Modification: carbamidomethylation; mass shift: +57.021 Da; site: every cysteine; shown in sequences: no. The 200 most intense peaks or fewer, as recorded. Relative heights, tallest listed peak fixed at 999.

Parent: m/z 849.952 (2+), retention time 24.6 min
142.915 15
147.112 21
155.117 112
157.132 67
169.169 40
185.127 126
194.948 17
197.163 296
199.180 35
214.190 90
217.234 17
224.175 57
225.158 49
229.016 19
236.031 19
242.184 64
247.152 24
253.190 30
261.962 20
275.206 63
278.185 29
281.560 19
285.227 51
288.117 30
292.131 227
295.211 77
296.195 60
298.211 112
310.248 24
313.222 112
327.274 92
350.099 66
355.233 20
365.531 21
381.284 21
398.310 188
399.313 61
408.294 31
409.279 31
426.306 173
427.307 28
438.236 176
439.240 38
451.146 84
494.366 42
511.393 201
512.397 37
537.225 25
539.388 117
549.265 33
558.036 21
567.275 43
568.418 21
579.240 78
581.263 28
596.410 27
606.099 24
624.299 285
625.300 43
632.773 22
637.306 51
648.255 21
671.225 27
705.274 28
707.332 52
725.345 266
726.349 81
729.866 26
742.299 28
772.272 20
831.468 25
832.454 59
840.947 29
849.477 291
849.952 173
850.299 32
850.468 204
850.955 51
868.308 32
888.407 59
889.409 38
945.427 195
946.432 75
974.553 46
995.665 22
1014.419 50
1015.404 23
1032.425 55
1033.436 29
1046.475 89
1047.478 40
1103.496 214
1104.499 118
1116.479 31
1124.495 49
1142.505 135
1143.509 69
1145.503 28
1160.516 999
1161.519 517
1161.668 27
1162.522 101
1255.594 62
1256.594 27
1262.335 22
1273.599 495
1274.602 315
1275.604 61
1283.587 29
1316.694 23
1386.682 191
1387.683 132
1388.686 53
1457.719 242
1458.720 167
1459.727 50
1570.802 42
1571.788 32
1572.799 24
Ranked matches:
  KIALIGGTGYTGEM(+31.99)KK	90%
Elemental formula: C74H127N19O24S
Matched intensity: 77%
Backbone bonds with an ion: 15 of 15
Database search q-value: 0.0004
Precursor neutral mass: 1697.889 Da
Order not shown by the fragments: none
Fragment annotation:
147.11,y(1)
157.13,IA-CO internal
185.13,IA internal
214.19,a(2)
224.18,b(2)-H2O
225.16,b(2)-NH3
242.18,b(2)
275.21,y(2)
285.23,a(3)
288.12,TGE internal
292.13,M(+31.99)K internal
295.21,b(3)-H2O
296.20,b(3)-NH3
298.21,IAL internal
313.22,b(3)
350.10,GEM(+31.99) internal
355.23,ALIG internal
398.31,a(4)
399.31,a(4) isotope
408.29,b(4)-H2O
409.28,b(4)-NH3
426.31,b(4)
427.31,b(4) isotope
438.24,y(3)
439.24,y(3) isotope
451.15,TGEM(+31.99) internal
511.39,a(5)
512.40,a(5) isotope
539.39,b(5)
549.27,y(4)-H2O
567.28,y(4)
568.42,a(6)
596.41,b(6)
624.30,y(5)
625.30,y(5) isotope
637.31,y(12)²⁺
707.33,y(6)-H2O
725.35,y(6)
726.35,y(6) isotope
840.95,precursor-H2O²⁺
849.95,precursor²⁺
888.41,y(7)
889.41,y(7) isotope
945.43,y(8)
946.43,y(8) isotope
974.55,b(10)
1046.48,y(9)
1047.48,y(9) isotope
1103.50,y(10)
1104.50,y(10) isotope
1142.51,y(11)-H2O
1143.51,y(11)-H2O isotope
1160.52,y(11)
1161.52,y(11) isotope
1162.52,y(11) 2nd isotope
1255.59,y(12)-H2O
1256.59,y(12)-H2O isotope
1273.60,y(12)
1274.60,y(12) isotope
1275.60,y(12) 2nd isotope
1386.68,y(13)
1387.68,y(13) isotope
1388.69,y(13) 2nd isotope
1457.72,y(14)
1458.72,y(14) isotope
1459.73,y(14) 2nd isotope
1570.80,y(15)

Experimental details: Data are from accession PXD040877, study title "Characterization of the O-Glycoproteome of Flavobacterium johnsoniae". The biological source of the sample is Flavobacterium johnsoniae UW101. Sample conditions: strain: UW101; material: soluble fraction; extract: SDS-PAGE gel bands, trypsin digest. Digestion was done with trypsin. Acquisition was done on Orbitrap Fusion Lumos.